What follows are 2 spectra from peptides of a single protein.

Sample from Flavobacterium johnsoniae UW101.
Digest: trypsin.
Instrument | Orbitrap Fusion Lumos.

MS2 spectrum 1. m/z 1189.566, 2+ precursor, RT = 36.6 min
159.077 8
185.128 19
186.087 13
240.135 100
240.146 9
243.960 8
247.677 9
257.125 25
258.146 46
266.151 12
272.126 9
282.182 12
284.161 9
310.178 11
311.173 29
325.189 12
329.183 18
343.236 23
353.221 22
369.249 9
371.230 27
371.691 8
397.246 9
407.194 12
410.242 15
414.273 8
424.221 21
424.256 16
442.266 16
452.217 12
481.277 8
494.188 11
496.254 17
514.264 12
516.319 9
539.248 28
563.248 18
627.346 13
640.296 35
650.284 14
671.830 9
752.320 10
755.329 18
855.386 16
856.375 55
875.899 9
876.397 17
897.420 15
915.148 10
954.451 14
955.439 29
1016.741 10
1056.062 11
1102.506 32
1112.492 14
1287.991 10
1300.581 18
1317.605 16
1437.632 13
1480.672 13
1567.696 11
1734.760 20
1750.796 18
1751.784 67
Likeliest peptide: ASVIAGQPSSYQSFVTDTN(+0.98)NYK
Conf.: 98%
Next best: n/a
Explained peaks:
159.077 8 b2
185.128 19 int. IA
186.087 13 int. GQ
240.135 100 b3-H2O
240.146 9 unknown
243.960 8 unknown
247.677 9 unknown
257.125 25 int. AGQ
258.146 46 b3
266.151 12 unknown
272.126 9 int. PSS
282.182 12 unknown
284.161 9 unknown
310.178 11 y2
311.173 29 unknown
325.189 12 unknown
329.183 18 unknown
343.236 23 a4
353.221 22 b4-H2O
369.249 9 unknown
371.230 27 b4
371.691 8 unknown
397.246 9 unknown
407.194 12 y3-NH3
410.242 15 unknown
414.273 8 a5
424.221 21 y3
424.256 16 b5-H2O
442.266 16 b5
452.217 12 unknown
481.277 8 b6-H2O
494.188 11 int. TN(+0.98)NY
496.254 17 unknown
514.264 12 unknown
516.319 9 unknown
539.248 28 y4
563.248 18 int. PSSYQ
627.346 13 b7
640.296 35 y5
650.284 14 int. PSSYQS
671.830 9 unknown
752.320 10 unknown
755.329 18 y6
855.386 16 unknown
856.375 55 y7
875.899 9 unknown
876.397 17 y15(2+)
897.420 15 unknown
915.148 10 unknown
954.451 14 unknown
955.439 29 y8
1016.741 10 unknown
1056.062 11 unknown
1102.506 32 y9
1112.492 14 unknown
1287.991 10 unknown
1300.581 18 y11-NH3
1317.605 16 y11
1437.632 13 unknown
1480.672 13 y12
1567.696 11 y13
1734.760 20 y15-NH3
1750.796 18 unknown
1751.784 67 y15

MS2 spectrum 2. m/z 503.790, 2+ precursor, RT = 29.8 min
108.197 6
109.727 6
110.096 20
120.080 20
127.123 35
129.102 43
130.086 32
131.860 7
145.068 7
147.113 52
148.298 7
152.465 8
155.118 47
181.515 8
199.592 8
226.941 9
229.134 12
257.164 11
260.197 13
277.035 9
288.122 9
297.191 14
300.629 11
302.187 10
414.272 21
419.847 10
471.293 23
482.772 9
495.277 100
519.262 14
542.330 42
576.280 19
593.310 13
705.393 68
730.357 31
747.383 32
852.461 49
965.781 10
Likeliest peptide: (+26.02)-KFYAGPGLK
Conf.: 90%
Next best: n/a
Explained peaks:
108.197 6 unknown
109.727 6 unknown
110.096 20 unknown
120.080 20 immonium F
127.123 35 a1
129.102 43 y1-H2O
130.086 32 y1-NH3
131.860 7 unknown
145.068 7 unknown
147.113 52 y1
148.298 7 unknown
152.465 8 unknown
155.118 47 b1
181.515 8 unknown
199.592 8 unknown
226.941 9 unknown
229.134 12 unknown
257.164 11 unknown
260.197 13 y2
277.035 9 unknown
288.122 9 unknown
297.191 14 unknown
300.629 11 unknown
302.187 10 b2
414.272 21 y4
419.847 10 unknown
471.293 23 y5
482.772 9 unknown
495.277 100 parent-NH3(2+)
519.262 14 b4-NH3
542.330 42 y6
576.280 19 b5-NH3
593.310 13 b5
705.393 68 y7
730.357 31 b7-NH3
747.383 32 b7
852.461 49 y8
965.781 10 unknown

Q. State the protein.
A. Endonuclease/exonuclease/phosphatase (Fjoh_0074, A5FNW0).

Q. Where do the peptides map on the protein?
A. KFYAGPGLK (539-547), ASVIAGQPSSYQSFVTDTNNYK (946-967).

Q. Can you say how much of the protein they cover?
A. They cover 31 of 1133 residues (3%).